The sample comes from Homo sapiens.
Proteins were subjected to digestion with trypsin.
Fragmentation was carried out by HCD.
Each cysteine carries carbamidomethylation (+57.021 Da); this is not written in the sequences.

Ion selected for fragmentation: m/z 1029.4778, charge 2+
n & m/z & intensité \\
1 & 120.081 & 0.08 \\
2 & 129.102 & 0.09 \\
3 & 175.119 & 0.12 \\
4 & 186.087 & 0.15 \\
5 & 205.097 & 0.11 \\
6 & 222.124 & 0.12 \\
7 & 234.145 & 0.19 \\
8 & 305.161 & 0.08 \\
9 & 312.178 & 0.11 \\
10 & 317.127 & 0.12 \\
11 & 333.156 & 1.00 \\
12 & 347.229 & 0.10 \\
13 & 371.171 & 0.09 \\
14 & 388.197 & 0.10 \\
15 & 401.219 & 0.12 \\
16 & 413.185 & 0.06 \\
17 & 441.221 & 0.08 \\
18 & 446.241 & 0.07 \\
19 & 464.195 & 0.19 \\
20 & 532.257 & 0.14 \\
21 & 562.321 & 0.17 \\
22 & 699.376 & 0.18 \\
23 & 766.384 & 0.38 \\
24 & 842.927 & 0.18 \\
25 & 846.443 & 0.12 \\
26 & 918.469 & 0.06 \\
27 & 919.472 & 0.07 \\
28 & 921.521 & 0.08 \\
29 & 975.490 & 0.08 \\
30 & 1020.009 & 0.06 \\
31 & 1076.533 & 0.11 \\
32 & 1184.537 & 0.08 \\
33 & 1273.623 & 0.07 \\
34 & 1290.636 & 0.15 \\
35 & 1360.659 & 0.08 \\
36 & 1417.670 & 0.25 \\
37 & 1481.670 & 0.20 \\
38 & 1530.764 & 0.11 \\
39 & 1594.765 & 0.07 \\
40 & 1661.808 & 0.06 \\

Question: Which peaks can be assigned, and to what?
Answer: 234.145 (y(2)+), 347.229 (y(3)+), 562.321 (y(5)+), 699.376 (y(6)+), 846.443 (y(7)+), 975.490 (y(8)+), 1076.533 (y(9)+), 1481.670 (y(13)+), 1594.765 (y(14)+), 205.097 (b(2)+), 333.156 (b(3)+), 464.195 (b(4)+), 129.102 (y(1)-H2O+), 1273.623 (y(11)-CH4SO+), 1417.670 (y(13)-CH4SO+), 1530.764 (y(14)-CH4SO+), 305.161 (a(3)+), 186.087 (int GQ), 317.127 (int GQM), 120.081 (Imm-F)

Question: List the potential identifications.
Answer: FGQMLGSNM(ox)TEFHSQISK
Estimated probability: 99%

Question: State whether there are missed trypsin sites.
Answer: Count: 0.